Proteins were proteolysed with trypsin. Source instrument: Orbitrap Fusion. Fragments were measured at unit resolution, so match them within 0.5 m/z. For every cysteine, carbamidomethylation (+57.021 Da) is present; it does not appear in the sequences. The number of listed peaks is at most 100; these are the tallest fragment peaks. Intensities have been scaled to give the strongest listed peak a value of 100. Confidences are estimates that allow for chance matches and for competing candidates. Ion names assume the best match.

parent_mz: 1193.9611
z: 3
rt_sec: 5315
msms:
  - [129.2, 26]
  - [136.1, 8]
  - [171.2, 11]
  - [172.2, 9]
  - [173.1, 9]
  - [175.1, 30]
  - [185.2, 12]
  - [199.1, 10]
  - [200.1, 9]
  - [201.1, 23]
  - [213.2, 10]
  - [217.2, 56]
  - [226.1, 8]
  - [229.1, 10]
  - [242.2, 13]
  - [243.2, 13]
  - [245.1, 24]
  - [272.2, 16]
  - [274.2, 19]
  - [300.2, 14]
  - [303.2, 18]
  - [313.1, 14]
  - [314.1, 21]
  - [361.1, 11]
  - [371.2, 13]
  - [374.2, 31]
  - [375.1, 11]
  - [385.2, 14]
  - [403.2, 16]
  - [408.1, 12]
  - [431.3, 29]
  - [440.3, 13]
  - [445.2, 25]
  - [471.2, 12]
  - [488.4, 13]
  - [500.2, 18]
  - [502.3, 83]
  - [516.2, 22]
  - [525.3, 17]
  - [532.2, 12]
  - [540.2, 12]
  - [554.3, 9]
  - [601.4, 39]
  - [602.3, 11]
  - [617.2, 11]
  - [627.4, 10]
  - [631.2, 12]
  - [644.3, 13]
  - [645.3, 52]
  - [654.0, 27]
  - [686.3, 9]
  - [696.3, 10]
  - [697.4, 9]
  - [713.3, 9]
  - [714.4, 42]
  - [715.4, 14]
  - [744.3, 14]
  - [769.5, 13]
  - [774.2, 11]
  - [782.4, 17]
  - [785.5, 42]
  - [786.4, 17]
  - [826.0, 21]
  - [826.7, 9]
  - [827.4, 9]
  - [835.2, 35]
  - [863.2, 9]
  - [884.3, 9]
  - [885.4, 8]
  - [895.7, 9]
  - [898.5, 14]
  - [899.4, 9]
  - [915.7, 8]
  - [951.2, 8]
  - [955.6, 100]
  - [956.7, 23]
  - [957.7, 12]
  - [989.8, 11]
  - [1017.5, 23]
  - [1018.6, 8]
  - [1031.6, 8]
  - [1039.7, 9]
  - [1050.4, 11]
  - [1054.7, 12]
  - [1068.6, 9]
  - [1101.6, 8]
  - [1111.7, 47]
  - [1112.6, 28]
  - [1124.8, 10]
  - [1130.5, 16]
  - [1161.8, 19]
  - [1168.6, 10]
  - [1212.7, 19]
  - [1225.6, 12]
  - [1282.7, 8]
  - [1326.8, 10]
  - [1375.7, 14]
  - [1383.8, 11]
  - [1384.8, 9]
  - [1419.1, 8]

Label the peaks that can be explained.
{"y1+ +R": 175.1, "y2+ +Q": 303.2, "y3+ +Q": 431.3, "y4+ +A": 502.3, "y5+ +V": 601.4, "y6+ +L": 714.4, "y7+ +A": 785.5, "y8+ +L": 898.5, "y9+ +G": 955.6, "y10+ +V": 1054.7, "y11+ +G": 1111.7, "y12+ +T": 1212.7, "y13+ +N": 1326.8, "y14+ +G": 1383.8, "y17++ +PTS": 835.2, "y24++": 1161.8, "y25++ +K": 1225.6, "y29++": 1419.1, "b2+ +MI": 245.1, "b3+ +E": 374.2, "b4+ +A": 445.2, "b5+ +A": 516.2, "b6+ +E": 645.3, "b7+ +V": 744.3, "b10+ +SGE": 1017.5, "b11+ +L": 1130.5, "a2+": 217.2, "b3+ iso1": 375.1, "y5+ iso1": 602.3, "y6+ iso1": 715.4, "y7+ iso1": 786.4, "b10+ iso1": 1018.6, "y11+ iso1": 1112.6, "y14+ iso1": 1384.8}

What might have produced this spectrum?
* MIEAAEVSGELKPGGTIVEPTSGNTGVGLALVAQQR (confidence 99%)

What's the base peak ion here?
The ion y9+ accounts for m/z 955.6: the last 9 residues (GLALVAQQR), charge 1+.

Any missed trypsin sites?
None were missed.

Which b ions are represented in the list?
b2, b3, b4, b5, b6, b7, b10 and b11.